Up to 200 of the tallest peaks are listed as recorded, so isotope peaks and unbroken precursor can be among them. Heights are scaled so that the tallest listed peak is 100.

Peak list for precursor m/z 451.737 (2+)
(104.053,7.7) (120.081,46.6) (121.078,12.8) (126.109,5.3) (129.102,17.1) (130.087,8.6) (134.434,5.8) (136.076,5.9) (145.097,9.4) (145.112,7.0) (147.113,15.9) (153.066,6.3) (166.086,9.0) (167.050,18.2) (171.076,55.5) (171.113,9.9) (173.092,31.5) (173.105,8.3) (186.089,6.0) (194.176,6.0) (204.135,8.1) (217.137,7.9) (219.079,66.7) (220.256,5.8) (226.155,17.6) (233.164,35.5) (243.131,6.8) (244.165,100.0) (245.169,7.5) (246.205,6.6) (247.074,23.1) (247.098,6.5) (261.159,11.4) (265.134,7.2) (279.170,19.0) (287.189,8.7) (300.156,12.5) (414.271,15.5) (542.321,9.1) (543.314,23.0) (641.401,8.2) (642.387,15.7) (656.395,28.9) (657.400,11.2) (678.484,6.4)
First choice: DMIEGLPK
Confidence: 99%
Other possibilities: none
Elemental formula: C39H67N9O13S | Intensity explained: 47% | Bond coverage: 5 of 7 | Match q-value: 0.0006 | Residues whose order the peaks leave open: D1-M2, G5-L6
Annotated peaks: 104.053 -> immonium M; 129.102 -> y1-H2O; 130.087 -> y1-NH3; 147.113 -> y1; 219.079 -> a2; 226.155 -> y2-H2O; 244.165 -> y2; 245.169 -> y2 iso1; 247.074 -> b2; 300.156 -> IEG internal; 414.271 -> y4; 543.314 -> y5; 656.395 -> y6; 657.400 -> y6 iso1

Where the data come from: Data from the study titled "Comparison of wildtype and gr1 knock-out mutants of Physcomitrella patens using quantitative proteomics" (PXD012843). Taxon: Physcomitrium patens. Recorded for this sample: material: protonema; treatment: low light; mixed genotypes: wild type background (plastid roGFP2 sensor line) and gr1 knockout. Protease used: trypsin. For these measurements the instrument was Q Exactive and fragmentation was done by HCD.